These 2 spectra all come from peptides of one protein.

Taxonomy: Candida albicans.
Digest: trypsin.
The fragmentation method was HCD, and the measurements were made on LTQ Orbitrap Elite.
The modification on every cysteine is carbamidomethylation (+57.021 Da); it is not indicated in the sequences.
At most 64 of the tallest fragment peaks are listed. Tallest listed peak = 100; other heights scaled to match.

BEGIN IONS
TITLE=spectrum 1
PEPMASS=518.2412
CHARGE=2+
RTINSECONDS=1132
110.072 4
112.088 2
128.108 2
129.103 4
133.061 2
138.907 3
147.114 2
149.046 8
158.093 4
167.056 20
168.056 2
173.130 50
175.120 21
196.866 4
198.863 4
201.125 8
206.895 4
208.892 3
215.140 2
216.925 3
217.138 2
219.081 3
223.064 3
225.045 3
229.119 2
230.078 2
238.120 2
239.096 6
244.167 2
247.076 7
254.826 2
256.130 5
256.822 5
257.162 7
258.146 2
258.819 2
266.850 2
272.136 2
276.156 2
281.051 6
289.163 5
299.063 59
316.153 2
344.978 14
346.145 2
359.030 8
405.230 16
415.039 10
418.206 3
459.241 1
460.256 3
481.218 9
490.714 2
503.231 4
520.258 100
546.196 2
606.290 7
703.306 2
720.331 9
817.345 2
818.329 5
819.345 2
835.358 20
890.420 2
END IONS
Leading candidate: SLDNSTENR
Confidence: 99%
Matched peaks: 112.088 (imm(R-NH3)), 158.093 (y1-NH3), 173.130 (a2), 175.120 (y1), 201.125 (b2), 272.136 (y2-NH3), 289.163 (y2), 316.153 (b3), 418.206 (y3), 606.290 (y5), 703.306 (y6-NH3), 720.331 (y6), 817.345 (y7-H2O), 818.329 (y7-NH3), 835.358 (y7)

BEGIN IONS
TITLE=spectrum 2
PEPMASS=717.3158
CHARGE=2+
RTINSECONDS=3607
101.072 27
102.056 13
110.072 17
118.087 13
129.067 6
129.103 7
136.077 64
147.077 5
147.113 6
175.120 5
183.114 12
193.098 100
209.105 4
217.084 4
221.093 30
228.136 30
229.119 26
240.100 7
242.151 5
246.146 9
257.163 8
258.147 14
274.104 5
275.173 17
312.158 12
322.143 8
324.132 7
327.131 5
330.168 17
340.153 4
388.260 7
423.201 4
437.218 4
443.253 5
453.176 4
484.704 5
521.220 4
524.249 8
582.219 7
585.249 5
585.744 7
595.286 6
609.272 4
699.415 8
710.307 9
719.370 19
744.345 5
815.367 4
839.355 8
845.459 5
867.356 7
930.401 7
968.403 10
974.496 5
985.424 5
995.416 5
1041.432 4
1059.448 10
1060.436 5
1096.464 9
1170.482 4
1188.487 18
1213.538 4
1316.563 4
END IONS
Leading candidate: GYTGDIHADEEQV
Confidence: 99%
Matched peaks: 101.072 (imm(Q)), 102.056 (imm(E)), 110.072 (imm(H)), 118.087 (y1), 136.077 (imm(Y)), 193.098 (a2), 209.105 (internal HA), 221.093 (b2), 228.136 (y2-H2O), 229.119 (y2-NH3), 246.146 (y2), 274.104 (internal TGD), 322.143 (b3), 324.132 (internal HAD), 423.201 (internal GDIH), 437.218 (internal DIHA), 453.176 (internal HADE), 521.220 (b10-H2O++), 585.744 (b11-H2O++), 744.345 (b7), 815.367 (b8), 930.401 (b9), 1041.432 (b10-H2O), 1059.448 (b10), 1170.482 (b11-H2O), 1188.487 (b11), 1213.538 (y11), 1316.563 (b12)

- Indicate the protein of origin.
  Hexose transporter (HGT6, Q5AD47).

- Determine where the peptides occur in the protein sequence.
  SLDNSTENR (2-10), GYTGDIHADEEQV (538-550).

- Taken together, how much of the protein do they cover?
  Of the 550 residues in the protein, the peptides cover 22, or 4%.